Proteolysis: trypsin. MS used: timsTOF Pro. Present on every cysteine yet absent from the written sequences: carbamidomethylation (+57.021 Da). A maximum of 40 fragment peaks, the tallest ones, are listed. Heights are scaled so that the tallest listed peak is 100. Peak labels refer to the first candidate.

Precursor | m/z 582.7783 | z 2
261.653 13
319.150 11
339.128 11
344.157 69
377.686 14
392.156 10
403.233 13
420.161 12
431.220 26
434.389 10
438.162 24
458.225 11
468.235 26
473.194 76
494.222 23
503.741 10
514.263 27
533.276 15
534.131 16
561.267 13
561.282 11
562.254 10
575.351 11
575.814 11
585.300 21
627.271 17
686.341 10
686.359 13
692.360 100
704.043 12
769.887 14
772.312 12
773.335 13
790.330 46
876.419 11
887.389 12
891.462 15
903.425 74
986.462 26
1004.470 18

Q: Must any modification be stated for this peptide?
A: No, none to report.

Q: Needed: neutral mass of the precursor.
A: 1163.542 Da, from (m/z − 1.00728) × 2.

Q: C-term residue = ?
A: Alanine, written A.

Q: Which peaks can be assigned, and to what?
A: 344.157 [b4]; 473.194 [b5]; 627.271 [b7]; 692.360 [y7]; 772.312 [b8-H2O]; 790.330 [b8]; 903.425 [b9]; 986.462 [b10-H2O]; 1004.470 [b10]

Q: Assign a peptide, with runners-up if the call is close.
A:
  GSAQEPGYLTAA, very high, 99%

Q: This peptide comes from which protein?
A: TonB-dependent receptor (CCNA_01859, A0A0H3C8C8), residues 248 to 259.

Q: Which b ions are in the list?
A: b4, b5, b7, b8, b9 and b10.

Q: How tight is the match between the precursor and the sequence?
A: That is an error of -3.3 ppm, since the calculated m/z is 582.7802.